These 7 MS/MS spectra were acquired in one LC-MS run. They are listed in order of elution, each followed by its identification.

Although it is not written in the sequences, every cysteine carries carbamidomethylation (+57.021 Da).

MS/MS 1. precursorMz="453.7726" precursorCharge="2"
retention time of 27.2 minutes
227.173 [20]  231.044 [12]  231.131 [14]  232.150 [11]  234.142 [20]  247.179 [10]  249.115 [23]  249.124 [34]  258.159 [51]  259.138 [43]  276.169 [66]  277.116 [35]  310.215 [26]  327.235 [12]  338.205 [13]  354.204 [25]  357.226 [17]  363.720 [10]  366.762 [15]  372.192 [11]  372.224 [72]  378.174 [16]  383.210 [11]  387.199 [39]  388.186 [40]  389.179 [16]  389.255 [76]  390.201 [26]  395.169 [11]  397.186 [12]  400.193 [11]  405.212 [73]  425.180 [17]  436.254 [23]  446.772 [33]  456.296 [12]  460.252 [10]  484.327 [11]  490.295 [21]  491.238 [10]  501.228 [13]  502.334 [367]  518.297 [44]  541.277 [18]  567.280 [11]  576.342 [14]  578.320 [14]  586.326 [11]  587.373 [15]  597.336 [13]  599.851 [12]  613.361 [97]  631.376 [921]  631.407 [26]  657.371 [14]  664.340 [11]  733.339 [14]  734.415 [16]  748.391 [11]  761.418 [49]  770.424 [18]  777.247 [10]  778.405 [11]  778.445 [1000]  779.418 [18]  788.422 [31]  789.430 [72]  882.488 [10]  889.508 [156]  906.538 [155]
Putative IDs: {"KFEILTR": "99%"}
Elemental formula: C42H71N11O11
Monoisotopic mass: 905.5335 Da
Explained intensity: 75%
Cleavages seen: 5 of 6
Measured neutral mass: 905.531 Da
Matched peaks:
- 778.445: y6
- 631.376: b5
- 502.334: y4
- 906.538: p
- 389.255: y3
- 405.212: b3
- 372.224: y3-NH3
- 276.169: b2
- 258.159: b2-H2O
- 761.418: y6-NH3
- 518.297: b4
- 259.138: y2-NH3
- 388.186: b3-NH3
- 387.199: b3-H2O
- 277.116: int(FE)
- 249.124: int(FE-CO)
- 390.201: int(FEI)
- 227.173: int(IL)
- 484.327: y4-H2O
- 372.192: int(FEI-H2O)

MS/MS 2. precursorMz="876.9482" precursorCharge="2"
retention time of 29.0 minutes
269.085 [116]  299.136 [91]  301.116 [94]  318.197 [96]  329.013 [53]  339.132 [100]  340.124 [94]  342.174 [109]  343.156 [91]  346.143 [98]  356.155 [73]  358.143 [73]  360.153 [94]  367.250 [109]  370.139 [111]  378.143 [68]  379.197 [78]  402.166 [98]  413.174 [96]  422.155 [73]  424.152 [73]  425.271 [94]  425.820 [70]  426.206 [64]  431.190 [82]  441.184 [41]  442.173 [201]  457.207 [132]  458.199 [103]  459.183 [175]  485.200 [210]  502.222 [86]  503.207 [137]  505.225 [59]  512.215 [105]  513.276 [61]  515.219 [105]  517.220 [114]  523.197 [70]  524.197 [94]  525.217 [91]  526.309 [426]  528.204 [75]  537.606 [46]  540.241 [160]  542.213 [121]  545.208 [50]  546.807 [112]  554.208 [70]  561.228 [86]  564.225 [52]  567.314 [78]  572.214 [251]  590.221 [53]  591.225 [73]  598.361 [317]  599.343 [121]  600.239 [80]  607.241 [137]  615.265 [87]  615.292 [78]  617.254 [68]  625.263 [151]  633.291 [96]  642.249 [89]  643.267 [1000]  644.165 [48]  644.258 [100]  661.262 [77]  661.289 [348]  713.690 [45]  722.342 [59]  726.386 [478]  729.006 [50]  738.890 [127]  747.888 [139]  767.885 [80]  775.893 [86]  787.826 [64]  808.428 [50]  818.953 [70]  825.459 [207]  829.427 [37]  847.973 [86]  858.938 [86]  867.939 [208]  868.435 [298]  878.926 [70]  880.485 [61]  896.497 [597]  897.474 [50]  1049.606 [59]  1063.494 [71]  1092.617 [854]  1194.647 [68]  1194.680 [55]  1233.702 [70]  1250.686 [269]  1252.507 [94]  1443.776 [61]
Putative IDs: {"TTGGADGTPVAVEATLHR": "90%"}
Elemental formula: C73H121N23O27
Monoisotopic mass: 1751.8802 Da
Explained intensity: 45%
Cleavages seen: 7 of 17
Measured neutral mass: 1751.882 Da
Matched peaks:
- 643.267: b8-H2O
- 1092.617: y10
- 896.497: y8
- 726.386: y6
- 526.309: y4
- 661.289: b8
- 868.435: p-NH3(2+)
- 1250.686: y12
- 485.200: b6-H2O
- 867.939: p-H2O(2+)
- 825.459: y7
- 503.207: b6
- 738.890: y15-NH3(2+)
- 542.213: b7-H2O
- 546.807: y10(2+)
- 301.116: int(GGAD)
- 299.136: b4-H2O
- 775.893: y16(2+)
- 567.314: int(PVAVEA)
- 808.428: y7-NH3

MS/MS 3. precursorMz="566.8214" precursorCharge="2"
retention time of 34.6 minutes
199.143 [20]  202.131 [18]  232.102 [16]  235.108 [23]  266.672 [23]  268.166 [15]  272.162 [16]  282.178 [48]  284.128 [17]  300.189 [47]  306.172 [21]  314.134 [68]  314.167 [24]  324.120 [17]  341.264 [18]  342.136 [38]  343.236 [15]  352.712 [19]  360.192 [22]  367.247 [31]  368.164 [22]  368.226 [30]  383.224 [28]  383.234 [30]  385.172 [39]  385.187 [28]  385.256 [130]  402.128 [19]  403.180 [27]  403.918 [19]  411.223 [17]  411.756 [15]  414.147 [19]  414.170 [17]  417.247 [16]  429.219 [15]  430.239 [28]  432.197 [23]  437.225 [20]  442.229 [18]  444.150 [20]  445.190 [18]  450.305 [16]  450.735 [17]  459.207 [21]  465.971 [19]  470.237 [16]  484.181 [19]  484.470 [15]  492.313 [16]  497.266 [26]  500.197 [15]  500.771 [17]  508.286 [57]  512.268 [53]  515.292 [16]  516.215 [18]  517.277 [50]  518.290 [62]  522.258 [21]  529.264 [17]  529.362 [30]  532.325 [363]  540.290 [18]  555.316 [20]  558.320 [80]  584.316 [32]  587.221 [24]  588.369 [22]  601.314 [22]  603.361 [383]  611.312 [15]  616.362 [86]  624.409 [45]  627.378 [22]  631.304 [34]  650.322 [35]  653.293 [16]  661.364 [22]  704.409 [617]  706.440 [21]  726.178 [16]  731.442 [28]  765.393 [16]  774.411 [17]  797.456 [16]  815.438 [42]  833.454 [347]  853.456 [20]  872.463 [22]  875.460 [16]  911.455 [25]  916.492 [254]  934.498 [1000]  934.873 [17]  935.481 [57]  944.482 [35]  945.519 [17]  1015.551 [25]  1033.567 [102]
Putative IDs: {"VVTETAFPLR": "99%"}
Elemental formula: C52H85N13O15
Monoisotopic mass: 1131.6288 Da
Explained intensity: 65%
Cleavages seen: 7 of 9
Measured neutral mass: 1131.628 Da
Matched peaks:
- 934.498: y8
- 704.409: y6
- 603.361: y5
- 532.325: y4
- 833.454: y7
- 916.492: y8-H2O
- 385.256: y3
- 1033.567: y9
- 508.286: y9-H2O(2+)
- 512.268: b5-H2O
- 282.178: b3-H2O
- 300.189: b3
- 815.438: y7-H2O
- 367.247: y3-H2O
- 368.226: y3-NH3
- 403.180: int(TETA)
- 1015.551: y9-H2O
- 601.314: b6
- 199.143: b2
- 352.712: y6(2+)
- 411.223: b4-H2O
- 515.292: y4-NH3

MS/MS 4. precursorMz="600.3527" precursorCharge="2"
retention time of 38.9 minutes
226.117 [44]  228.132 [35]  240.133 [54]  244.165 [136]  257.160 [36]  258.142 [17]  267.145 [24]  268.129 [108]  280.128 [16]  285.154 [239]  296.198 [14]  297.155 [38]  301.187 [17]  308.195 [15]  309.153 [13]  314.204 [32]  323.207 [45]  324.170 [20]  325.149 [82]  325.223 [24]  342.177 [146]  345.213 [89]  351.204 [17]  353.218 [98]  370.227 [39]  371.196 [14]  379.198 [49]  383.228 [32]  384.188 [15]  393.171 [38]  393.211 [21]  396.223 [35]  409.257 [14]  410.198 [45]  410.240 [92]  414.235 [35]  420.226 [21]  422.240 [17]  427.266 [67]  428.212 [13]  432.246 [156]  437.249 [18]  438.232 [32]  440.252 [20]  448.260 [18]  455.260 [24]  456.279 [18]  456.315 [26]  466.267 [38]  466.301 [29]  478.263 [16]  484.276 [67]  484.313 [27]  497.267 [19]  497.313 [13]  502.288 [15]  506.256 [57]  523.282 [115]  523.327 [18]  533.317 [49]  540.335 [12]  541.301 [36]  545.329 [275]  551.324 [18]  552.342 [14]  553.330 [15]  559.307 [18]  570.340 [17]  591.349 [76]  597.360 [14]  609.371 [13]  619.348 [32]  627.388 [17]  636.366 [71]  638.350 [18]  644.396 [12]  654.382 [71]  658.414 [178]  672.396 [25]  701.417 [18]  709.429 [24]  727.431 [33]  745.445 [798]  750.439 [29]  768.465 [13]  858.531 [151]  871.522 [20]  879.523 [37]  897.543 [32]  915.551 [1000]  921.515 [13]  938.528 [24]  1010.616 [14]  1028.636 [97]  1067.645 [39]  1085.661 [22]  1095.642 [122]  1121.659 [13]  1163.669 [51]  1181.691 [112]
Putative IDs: {"NGLGISILSTPK": "99%"}
Elemental formula: C53H94N14O17
Monoisotopic mass: 1198.6921 Da
Explained intensity: 65%
Cleavages seen: 10 of 11
Measured neutral mass: 1198.691 Da
Matched peaks:
- 915.551: y9
- 745.445: y7
- 545.329: y5
- 285.154: b3
- 658.414: y6
- 432.246: y4
- 858.531: y8
- 342.177: b4
- 244.165: y2
- 268.129: b3-NH3
- 1028.636: y10
- 345.213: y3
- 325.149: b4-NH3
- 591.349: p-H2O(2+)
- 427.266: a5
- 240.133: int(GIS-H2O)
- 1067.645: y11-H2O
- 257.160: a3
- 228.132: int(GLG)
- 414.235: y4-H2O
- 727.431: y7-H2O
- 438.232: b5-NH3
- 897.543: y9-H2O
- 455.260: b5
- 267.145: b3-H2O
- 938.528: b10-H2O
- 1085.661: y11
- 324.170: b4-H2O
- 437.249: b5-H2O
- 638.350: b7-NH3
- 258.142: int(GIS)
- 1010.616: y10-H2O
- 768.465: b8

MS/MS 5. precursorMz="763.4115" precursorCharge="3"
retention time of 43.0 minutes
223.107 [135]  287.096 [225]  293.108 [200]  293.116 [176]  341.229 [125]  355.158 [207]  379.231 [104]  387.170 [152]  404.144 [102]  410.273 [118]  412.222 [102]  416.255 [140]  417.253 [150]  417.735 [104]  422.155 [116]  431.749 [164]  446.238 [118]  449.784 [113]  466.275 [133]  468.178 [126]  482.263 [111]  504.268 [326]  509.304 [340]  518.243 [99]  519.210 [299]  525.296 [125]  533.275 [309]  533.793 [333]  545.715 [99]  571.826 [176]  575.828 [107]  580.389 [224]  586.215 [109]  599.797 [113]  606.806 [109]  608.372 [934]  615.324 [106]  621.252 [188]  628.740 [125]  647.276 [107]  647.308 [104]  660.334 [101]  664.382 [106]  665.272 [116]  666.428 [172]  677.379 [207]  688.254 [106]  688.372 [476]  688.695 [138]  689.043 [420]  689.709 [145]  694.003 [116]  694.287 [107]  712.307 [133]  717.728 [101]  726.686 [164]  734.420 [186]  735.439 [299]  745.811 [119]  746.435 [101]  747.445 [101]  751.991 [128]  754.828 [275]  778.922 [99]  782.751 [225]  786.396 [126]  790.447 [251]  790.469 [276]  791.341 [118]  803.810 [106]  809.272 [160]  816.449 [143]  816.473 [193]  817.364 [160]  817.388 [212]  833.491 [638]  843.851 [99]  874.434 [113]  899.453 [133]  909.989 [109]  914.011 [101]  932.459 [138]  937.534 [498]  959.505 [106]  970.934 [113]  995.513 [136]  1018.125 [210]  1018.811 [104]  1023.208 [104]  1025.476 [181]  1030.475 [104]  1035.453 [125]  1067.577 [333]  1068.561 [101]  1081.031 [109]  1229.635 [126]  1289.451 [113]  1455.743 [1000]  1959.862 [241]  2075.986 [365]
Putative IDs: {"GPAPLNLAVPEYEFLSDTKVK": "90%"}
Elemental formula: C106H166N24O32
Monoisotopic mass: 2287.2100 Da
Explained intensity: 29%
Cleavages seen: 9 of 20
Measured neutral mass: 2287.213 Da
Matched peaks:
- 1455.743: y12
- 833.491: b9
- 937.534: y8
- 688.372: y18(3+)
- 533.793: y9(2+)
- 1067.577: y19(2+)
- 533.275: b6-NH3
- 519.210: int(PEYE)
- 790.469: y7
- 677.379: y6
- 816.473: b9-NH3
- 734.420: b8
- 1229.635: y10
- 422.155: int(EYE)
- 606.806: y10-NH3(2+)
- 615.324: y10(2+)
- 404.144: int(EYE-H2O)

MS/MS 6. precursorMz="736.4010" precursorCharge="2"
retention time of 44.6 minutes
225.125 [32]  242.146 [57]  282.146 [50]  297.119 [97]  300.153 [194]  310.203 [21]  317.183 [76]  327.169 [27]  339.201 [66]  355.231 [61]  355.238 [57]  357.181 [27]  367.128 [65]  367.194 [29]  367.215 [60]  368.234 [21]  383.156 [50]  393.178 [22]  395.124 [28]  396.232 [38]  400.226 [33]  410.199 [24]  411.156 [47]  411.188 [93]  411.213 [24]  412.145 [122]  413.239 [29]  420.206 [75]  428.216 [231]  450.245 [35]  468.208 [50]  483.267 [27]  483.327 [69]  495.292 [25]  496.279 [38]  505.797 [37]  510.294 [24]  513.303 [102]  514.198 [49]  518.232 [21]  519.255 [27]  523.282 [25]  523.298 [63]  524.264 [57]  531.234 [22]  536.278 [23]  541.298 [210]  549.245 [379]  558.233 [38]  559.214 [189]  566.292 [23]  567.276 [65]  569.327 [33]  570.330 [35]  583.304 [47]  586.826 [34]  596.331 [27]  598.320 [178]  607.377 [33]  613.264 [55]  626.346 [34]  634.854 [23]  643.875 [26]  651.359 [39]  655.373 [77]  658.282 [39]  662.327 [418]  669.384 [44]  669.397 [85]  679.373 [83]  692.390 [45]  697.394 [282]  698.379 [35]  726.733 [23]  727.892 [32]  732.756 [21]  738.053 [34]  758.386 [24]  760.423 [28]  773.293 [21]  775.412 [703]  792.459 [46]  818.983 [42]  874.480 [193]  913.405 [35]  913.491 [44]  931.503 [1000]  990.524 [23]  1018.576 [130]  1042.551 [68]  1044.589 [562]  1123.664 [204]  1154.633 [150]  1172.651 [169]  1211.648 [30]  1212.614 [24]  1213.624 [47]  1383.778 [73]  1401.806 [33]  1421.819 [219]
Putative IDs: {"GELQLGVLIENMR": "99%"}
Elemental formula: C63H110N18O20S
Monoisotopic mass: 1470.7864 Da
Explained intensity: 61%
Cleavages seen: 8 of 12
Measured neutral mass: 1470.787 Da
Matched peaks:
- 931.503: y8
- 775.412: y6
- 1044.589: y9
- 662.327: y5
- 549.245: y4
- 697.394: b7
- 428.216: b4
- 541.298: b5
- 300.153: b3
- 874.480: y7
- 598.320: b6
- 1172.651: y10
- 1154.633: y10-H2O
- 513.303: a5
- 411.188: b4-NH3
- 669.397: a7
- 679.373: b7-H2O
- 420.206: y3
- 355.231: int(LQL)
- 282.146: b3-H2O
- 792.459: b8-H2O
- 913.491: y8-H2O
- 586.826: y10(2+)
- 727.892: p-NH3(2+)
- 523.282: b5-H2O
- 410.199: b4-H2O
- 758.386: y6-NH3
- 634.854: y11-NH3(2+)
- 531.234: y4-H2O

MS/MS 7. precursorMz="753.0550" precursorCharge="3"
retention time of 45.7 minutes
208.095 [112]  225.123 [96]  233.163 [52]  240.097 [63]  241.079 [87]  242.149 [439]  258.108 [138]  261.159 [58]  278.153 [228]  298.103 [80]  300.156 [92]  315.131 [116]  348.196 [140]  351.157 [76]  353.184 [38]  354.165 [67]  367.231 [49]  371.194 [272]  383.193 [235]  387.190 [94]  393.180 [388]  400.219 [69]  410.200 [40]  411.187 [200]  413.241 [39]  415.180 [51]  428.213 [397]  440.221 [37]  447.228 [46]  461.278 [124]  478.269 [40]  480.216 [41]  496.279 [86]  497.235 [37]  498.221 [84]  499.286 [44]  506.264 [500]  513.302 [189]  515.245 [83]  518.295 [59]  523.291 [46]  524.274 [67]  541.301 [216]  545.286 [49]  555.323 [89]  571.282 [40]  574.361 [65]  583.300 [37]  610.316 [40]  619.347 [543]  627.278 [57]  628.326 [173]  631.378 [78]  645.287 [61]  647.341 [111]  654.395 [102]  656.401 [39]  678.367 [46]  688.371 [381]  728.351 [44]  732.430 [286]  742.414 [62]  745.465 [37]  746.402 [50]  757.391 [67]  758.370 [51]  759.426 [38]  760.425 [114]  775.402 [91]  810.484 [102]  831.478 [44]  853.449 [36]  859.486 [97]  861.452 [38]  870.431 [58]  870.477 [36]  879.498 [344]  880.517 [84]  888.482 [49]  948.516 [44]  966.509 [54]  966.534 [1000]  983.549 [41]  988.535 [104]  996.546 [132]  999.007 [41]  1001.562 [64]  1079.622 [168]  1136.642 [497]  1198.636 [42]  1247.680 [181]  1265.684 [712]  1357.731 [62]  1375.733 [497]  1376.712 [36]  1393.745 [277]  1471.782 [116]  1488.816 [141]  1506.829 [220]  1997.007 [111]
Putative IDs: {"IFADLGEIEAAMDAGVVSLHAK": "90%"}
Elemental formula: C100H161N25O32S
Monoisotopic mass: 2256.1460 Da
Explained intensity: 6%
Cleavages seen: 7 of 21
Measured neutral mass: 2256.143 Da
Matched peaks:
- 996.546: y10
- 1997.007: y20
- 810.484: y8
- 654.395: y6
- 555.323: y5
- 261.159: b2
- 233.163: a2
- 447.228: b4
- 728.351: b7-H2O
- 1198.636: y12
- 999.007: y20(2+)

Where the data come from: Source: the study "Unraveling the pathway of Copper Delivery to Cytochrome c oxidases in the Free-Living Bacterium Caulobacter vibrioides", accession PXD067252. Biological source: Caulobacter vibrioides NA1000. Experimental condition: strain: NA1000; material: whole cells. The protein sample was treated with trypsin for digestion. The instrument in this experiment was timsTOF Pro.